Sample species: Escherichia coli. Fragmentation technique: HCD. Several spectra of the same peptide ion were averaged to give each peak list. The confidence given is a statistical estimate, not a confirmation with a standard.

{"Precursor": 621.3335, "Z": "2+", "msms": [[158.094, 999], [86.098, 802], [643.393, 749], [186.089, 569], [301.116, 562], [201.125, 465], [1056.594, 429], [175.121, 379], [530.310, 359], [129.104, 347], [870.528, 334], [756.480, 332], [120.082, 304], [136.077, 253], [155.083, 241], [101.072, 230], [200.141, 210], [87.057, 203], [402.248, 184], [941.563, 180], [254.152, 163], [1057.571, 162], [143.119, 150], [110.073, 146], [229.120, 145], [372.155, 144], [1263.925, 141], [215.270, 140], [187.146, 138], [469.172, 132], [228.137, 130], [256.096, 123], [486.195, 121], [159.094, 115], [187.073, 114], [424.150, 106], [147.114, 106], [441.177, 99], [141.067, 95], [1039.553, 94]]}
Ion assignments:
y1 175.121
y3 402.248
y4 530.310
y5 643.393
y6 756.480
y7 870.528
y8 941.563
y9 1056.594
b2 186.089
b3 301.116
b4 372.155
b5 486.195
y9-NH3 1039.553
b5-NH3 469.172
a1 87.057
a2 158.094
int. AD 187.073
int. NI-CO 200.141
int. NI 228.137
Imm-L/I 86.098
Imm-Q 101.072
Top candidate: [Carbamidomethyl]-GADANILQQVR
Posterior probability: 99%
PTMs: carbamidomethylation on the N-terminus | Theoretical neutral mass: 1240.6524 Da | Intensity explained: 68% | Organism: Escherichia coli | Order not fixed by the main ion series: G1-A2, Q9-V10